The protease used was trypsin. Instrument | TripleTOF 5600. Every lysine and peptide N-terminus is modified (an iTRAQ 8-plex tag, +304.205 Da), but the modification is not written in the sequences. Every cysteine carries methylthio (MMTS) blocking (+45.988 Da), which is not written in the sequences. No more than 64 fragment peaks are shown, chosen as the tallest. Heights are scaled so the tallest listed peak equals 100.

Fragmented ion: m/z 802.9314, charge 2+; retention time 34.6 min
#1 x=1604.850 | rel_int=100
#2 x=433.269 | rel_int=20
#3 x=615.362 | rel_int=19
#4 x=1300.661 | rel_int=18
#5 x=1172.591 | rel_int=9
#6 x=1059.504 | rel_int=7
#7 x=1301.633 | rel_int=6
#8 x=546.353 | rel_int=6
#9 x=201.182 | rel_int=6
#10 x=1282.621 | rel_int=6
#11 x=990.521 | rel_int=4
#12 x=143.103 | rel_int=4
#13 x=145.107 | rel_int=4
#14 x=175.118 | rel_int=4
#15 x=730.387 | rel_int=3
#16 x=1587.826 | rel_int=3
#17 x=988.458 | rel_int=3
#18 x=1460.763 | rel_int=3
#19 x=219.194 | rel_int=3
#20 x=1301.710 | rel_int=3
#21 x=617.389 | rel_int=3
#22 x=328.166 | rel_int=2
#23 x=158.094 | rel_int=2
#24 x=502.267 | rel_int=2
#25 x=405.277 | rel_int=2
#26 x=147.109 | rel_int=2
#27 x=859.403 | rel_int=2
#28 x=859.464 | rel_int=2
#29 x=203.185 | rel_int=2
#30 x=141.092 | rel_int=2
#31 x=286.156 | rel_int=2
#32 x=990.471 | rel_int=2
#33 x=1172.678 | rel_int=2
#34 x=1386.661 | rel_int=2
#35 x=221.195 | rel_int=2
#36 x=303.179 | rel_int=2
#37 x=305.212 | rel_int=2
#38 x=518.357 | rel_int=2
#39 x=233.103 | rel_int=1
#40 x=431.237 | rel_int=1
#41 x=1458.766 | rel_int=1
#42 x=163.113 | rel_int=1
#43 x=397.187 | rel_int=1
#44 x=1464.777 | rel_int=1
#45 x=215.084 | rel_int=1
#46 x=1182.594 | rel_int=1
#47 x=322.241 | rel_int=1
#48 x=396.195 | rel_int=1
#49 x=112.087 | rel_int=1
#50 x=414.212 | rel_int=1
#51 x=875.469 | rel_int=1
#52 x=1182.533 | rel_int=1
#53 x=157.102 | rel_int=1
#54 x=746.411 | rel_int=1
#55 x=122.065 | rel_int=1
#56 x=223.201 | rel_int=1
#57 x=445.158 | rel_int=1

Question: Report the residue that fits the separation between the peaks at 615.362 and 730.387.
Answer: The difference is 115.025, which corresponds to aspartate (D), residue mass 115.027.

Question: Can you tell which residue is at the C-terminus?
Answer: Arginine, i.e. R.

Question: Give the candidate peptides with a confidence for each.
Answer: QLAEEDLAQQR, probability 99%

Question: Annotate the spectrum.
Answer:
112.09: immonium R-NH3
158.09: y1-NH3
175.12: y1
286.16: y2-NH3
303.18: y2
305.21: whole tag
405.28: a1
414.21: y3-NH3
431.24: y3
433.27: b1
445.16: internal AEED
502.27: y4
518.36: a2
546.35: b2
615.36: y5
617.39: b3
730.39: y6
875.47: b5
988.46: y8
990.52: b6
1059.50: y9
1172.59: y10
1604.85: parent

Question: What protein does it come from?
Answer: Plectin (PLEC, Q15149), residues 2432 to 2442.

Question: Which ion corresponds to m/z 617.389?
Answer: The ion b3 accounts for m/z 617.389: the first 3 residues (QLA), charge 1+.

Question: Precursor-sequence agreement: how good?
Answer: The deviation from the calculated m/z of 802.9309 is +0.6 ppm.